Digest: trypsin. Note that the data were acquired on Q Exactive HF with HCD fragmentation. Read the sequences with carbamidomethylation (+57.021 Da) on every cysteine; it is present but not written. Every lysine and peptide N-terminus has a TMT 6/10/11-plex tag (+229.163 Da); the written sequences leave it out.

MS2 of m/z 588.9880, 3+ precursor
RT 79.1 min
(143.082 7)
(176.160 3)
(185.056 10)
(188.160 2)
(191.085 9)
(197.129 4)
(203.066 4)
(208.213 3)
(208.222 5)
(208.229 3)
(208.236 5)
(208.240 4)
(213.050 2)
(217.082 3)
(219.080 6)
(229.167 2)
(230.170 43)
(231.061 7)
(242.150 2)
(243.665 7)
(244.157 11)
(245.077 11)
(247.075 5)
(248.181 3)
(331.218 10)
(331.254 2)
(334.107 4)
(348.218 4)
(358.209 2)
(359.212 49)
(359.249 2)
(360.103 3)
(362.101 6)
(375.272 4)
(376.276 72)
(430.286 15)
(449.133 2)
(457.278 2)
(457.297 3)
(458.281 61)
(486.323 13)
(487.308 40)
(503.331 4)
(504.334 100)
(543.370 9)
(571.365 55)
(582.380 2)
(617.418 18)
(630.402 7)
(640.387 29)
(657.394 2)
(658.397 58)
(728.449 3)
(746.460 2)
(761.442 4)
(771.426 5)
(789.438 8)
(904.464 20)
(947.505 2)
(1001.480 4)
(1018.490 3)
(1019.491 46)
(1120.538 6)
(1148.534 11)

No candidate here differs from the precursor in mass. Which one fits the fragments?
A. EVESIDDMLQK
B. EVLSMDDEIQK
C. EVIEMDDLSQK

It's B: EVLSMDDEIQK. The counts of b and y ions that match are 6 for A, 12 for B and 5 for C.

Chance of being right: 99%
Assigned peaks:
376.28,y1 +K
504.33,y2 +Q
617.42,y3 +I
746.46,y4 +E
359.21,b1 +E
458.28,b2 +V
571.37,b3 +L
658.40,b4 +S
789.44,b5 +M
904.46,b6 +D
1019.49,b7 +D
1148.53,b8 +E
359.25,y1-NH3
486.32,y2-H2O
487.31,y2-NH3
244.16,y2-NH3²⁺
728.45,y4-H2O
640.39,b4-H2O
771.43,b5-H2O
1001.48,b7-H2O
331.22,a1
430.29,a2
543.37,a3
630.40,a4
761.44,a5
1120.54,a8
191.09,internal SM-CO
203.07,internal DD-CO
217.08,internal DE-CO
219.08,internal SM
231.06,internal DD
242.15,internal IQ
245.08,internal DE
247.08,internal MD
334.11,internal SMD
360.10,internal DDE
362.10,internal MDD
449.13,internal SMDD
230.17,tag ion